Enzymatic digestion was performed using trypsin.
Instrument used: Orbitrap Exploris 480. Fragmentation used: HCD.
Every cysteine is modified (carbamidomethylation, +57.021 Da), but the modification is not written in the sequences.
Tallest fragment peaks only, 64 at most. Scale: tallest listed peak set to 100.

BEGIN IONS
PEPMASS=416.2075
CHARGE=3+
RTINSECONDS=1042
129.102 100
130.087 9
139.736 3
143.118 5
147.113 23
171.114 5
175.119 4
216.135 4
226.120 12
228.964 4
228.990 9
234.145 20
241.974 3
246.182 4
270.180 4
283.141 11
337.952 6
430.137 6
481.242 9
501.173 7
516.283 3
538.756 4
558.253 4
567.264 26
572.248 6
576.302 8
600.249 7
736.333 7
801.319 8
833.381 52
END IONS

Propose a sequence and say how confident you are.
{"IGDKPCGDAVSK": "very high, 99%"}

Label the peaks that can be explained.
147.113 (y1); 234.145 (y2); 576.302 (y6); 736.333 (y7); 833.381 (y8); 481.242 (y9²⁺); 538.756 (y10²⁺); 567.264 (y11²⁺); 171.114 (b2); 129.102 (y1-H2O); 130.087 (y1-NH3); 216.135 (y2-H2O); 143.118 (a2); 430.137 (int PCGD); 501.173 (int PCGDA); 600.249 (int PCGDAV)

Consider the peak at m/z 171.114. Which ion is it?
At m/z 171.114 the ion is b2, which denotes the first 2 residues (IG), charge 1+.